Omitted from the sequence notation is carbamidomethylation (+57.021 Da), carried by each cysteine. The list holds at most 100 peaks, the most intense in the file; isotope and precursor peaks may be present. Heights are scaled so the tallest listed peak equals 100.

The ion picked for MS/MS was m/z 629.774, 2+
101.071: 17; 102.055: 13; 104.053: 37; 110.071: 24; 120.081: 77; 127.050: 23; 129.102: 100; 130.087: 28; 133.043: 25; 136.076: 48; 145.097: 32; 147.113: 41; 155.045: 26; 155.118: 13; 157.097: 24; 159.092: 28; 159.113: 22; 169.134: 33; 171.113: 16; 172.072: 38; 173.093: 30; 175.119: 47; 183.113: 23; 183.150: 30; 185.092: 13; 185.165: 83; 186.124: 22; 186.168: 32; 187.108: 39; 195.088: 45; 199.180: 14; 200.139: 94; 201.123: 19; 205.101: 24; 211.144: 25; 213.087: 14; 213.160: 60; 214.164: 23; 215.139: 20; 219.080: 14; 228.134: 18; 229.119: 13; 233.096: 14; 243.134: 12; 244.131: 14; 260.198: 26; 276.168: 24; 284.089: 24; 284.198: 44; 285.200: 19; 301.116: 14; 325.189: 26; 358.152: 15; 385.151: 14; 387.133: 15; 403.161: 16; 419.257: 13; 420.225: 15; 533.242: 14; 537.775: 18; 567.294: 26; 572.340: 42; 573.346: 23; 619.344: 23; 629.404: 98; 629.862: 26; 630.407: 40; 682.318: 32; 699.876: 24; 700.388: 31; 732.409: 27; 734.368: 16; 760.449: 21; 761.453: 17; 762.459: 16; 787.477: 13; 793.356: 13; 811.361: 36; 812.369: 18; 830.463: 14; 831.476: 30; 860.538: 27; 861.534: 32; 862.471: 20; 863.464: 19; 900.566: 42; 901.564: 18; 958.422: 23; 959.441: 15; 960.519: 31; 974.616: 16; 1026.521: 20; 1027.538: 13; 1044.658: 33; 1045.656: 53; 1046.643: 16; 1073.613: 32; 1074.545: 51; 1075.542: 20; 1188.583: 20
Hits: {"GNEFEDFCLK": "99%"}
Mods: only the fixed ones; Formula: C55H79N13O19S; Source protein: RNA helicase (DPMN_150876, A0A9D4J6E5); Position in protein: 51-60; Precursor neutral mass: 1257.533 Da
Fragment ions:
m/z 147.113: y1
m/z 260.198: y2
m/z 420.225: y3
m/z 567.294: y4
m/z 682.318: y5
m/z 811.361: y6
m/z 958.422: y7
m/z 172.072: b2
m/z 301.116: b3
m/z 129.102: y1-H2O
m/z 130.087: y1-NH3
m/z 793.356: y6-H2O
m/z 155.045: b2-NH3
m/z 284.089: b3-NH3
m/z 102.055: Imm-E
m/z 120.081: Imm-F
m/z 133.043: Imm-C(cam)
m/z 812.369: y6 13C

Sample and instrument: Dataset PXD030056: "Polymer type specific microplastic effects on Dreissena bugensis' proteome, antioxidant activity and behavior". Source organism: Dreissena rostriformis bugensis. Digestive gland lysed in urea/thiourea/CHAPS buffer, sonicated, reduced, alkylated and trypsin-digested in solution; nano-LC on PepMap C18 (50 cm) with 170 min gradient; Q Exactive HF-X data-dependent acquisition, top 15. Sample conditions: material: digestive gland. Enzyme used for proteolysis: trypsin. Acquisition instrument: Q Exactive HF-X.